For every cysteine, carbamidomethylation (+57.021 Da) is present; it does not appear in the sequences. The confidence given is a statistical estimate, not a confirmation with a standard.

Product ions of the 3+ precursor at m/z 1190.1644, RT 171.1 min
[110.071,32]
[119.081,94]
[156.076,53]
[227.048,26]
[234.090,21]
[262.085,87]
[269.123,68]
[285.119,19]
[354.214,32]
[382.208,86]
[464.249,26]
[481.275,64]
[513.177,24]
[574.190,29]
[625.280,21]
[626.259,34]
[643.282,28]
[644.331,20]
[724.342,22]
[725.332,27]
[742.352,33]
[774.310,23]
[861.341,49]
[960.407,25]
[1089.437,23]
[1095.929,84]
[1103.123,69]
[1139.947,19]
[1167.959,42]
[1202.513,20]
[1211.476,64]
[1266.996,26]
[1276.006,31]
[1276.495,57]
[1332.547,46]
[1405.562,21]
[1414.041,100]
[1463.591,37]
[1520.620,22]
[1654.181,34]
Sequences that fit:
1) TCPGNLVYLESGSPCMDTCSHLEVSSLCEEH, firm
Formula: C145H226N40O55S5
Theoretical neutral mass: 3567.4721 Da
Error: -0.2 ppm
Cleavages seen: 16 of 30
Source protein: Mucin-2 (MUC2, Q02817)
Position in protein: 294-324
Taxon: Homo sapiens
Order not fixed by the main ion series: T1-C2, P3-L6, G12-S13, P14-H21, S26-L27, C28-E29
Labelled peaks:
110.07	imm(H)
156.08	y1
234.09	a2
262.09	b2
269.12	PGN internal
285.12	y2
382.21	PGNL internal
481.28	PGNLV internal
513.18	b5-NH3
574.19	y4
625.28	b6-H2O
626.26	b6-NH3
643.28	b6
724.34	b7-H2O
725.33	b7-NH3
742.35	b7
774.31	y6
861.34	y7
960.41	y8
1089.44	y9
1095.93	y18++
1167.96	y20++
1202.51	y10
1211.48	y21++
1267.00	y22-H2O++
1276.01	y22++
1332.55	y23++
1414.04	y24++
1463.59	y25++
1654.18	y29++

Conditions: Derived from Homo sapiens. The sample: material: colorectal tissue, microdissected cells (FFPE); clinical group: normal mucosa. Ion dissociation was performed by HCD.